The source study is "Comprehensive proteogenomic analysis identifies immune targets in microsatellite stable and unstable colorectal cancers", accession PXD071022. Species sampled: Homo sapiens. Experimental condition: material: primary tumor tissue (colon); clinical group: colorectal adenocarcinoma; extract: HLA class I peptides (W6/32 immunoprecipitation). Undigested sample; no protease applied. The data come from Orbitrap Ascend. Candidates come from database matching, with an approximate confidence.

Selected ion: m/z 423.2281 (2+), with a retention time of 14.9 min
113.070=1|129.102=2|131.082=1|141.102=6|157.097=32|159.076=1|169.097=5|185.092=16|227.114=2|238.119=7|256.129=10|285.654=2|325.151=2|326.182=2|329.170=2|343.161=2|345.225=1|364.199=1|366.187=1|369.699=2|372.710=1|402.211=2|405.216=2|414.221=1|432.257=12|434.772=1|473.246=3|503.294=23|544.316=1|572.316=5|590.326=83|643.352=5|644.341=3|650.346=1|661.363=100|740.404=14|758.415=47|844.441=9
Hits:
1. SPASASRVA: very strong, 99%
Chemical formula: C34H60N12O13
Mass error: +1.6 ppm
Intensity explained: 93%
Cleavages seen: 7 of 8
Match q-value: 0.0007
Residues the ladder does not order: V8-A9
Peak identities: {"131.082": "AS-28 internal", "141.102": "PA-28 internal", "157.097": "a2", "159.076": "AS internal", "169.097": "PA internal", "185.092": "b2", "238.119": "b3-18", "256.129": "b3", "325.151": "b4-18", "329.170": "b7^2", "343.161": "b4", "345.225": "y3", "369.699": "b8-18^2", "402.211": "SASR internal", "414.221": "precursor-18^2", "432.257": "y4", "503.294": "y5", "572.316": "y6-18", "590.326": "y6", "643.352": "y7-18", "644.341": "y7-17", "661.363": "y7", "740.404": "y8-18", "758.415": "y8"}